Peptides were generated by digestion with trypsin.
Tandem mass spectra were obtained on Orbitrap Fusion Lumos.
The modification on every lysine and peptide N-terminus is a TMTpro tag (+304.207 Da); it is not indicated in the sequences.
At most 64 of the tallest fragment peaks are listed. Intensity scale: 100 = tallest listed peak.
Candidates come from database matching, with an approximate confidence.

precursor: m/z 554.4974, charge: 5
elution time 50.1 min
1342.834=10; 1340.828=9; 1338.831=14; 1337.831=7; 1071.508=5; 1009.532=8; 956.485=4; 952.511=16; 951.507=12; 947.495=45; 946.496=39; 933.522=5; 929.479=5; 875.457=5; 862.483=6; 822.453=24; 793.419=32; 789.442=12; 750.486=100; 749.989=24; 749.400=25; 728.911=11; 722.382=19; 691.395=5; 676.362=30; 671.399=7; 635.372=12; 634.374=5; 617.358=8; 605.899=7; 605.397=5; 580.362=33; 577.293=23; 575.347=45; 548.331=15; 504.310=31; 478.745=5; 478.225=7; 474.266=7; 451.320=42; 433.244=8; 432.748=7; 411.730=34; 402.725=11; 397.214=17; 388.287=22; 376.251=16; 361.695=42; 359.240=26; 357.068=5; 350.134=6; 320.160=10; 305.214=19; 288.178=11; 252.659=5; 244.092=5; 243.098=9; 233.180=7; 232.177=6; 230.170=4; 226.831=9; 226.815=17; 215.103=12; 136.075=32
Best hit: AQAM(ox)AYDQIDKSP(ox)EEK - 75%
Neutral mass: 2767.451 Da
Peak labels: imm(Y) at 136.075; cleaved tag at 305.214; internal-AYD at 350.134; b1 at 376.251; y4-H2O²⁺ at 402.725; y4²⁺ at 411.730; y1 at 451.320; b2 at 504.310; b3 at 575.347; y2 at 580.362; internal-DKS-H2O at 617.358; internal-DKS at 635.372; y6²⁺ at 671.399; y3-H2O at 691.395; b4 at 722.382; y7²⁺ at 728.911; b5 at 793.419; y4 at 822.453; b6 at 956.485; b7 at 1071.508